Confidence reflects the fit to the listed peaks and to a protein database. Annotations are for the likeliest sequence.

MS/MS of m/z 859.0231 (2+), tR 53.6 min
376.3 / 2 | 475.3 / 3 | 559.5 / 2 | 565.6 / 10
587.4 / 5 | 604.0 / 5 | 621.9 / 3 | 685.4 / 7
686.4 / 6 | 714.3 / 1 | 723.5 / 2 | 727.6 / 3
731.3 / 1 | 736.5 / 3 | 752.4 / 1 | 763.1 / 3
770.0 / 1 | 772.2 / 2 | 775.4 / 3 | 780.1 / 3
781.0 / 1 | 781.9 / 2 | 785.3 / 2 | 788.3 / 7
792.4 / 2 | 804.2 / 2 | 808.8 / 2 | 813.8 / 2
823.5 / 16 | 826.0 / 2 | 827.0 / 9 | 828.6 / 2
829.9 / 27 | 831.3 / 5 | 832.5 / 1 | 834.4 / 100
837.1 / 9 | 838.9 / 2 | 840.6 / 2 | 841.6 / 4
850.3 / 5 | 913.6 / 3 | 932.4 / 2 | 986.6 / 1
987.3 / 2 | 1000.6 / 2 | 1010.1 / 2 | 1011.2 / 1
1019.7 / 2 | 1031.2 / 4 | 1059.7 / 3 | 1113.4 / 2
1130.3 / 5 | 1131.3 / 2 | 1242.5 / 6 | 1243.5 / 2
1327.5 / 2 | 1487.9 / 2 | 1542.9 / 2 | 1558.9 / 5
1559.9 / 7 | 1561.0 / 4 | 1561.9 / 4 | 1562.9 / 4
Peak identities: 604.0 = y5, 932.4 = y8 +QSL, 1031.2 = y9 +V, 1130.3 = y10 +V, 565.6 = y10++, 587.4 = b1 +(+229.16)-K(+229.16), 785.3 = b3 +VV, 913.6 = b4 +Q, 1242.5 = b7 +SLE, 1542.9 = b10 +QTA, 1131.3 = y10 iso1, 1243.5 = b7 iso1
Top candidate: (+229.16)-K(+229.16)VVQSLEQTAR, probability 0.99
Mods: a TMT 6/10/11-plex tag on the N-terminus and a TMT 6/10/11-plex tag on K1
Backbone bonds with an ion: 7 of 10
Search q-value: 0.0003
From protein: Translin (TSN, Q15631)
Protein positions: 26-36
Neutral mass: 1716.032 Da
Order not fixed by the main ion series: S5-L6, Q8-A10

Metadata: Species of origin: Homo sapiens. Recorded for this sample: run type: fraction series; material: hiPSC-derived pancreatic endocrine cells and adult pancreatic islets (mixed in TMT pool); extract: basic pH reversed-phase peptide fraction. Digestion enzyme: trypsin. Instrument used: Orbitrap Fusion. Fragmentation used: CID. Fragment tolerance: 0.5 m/z.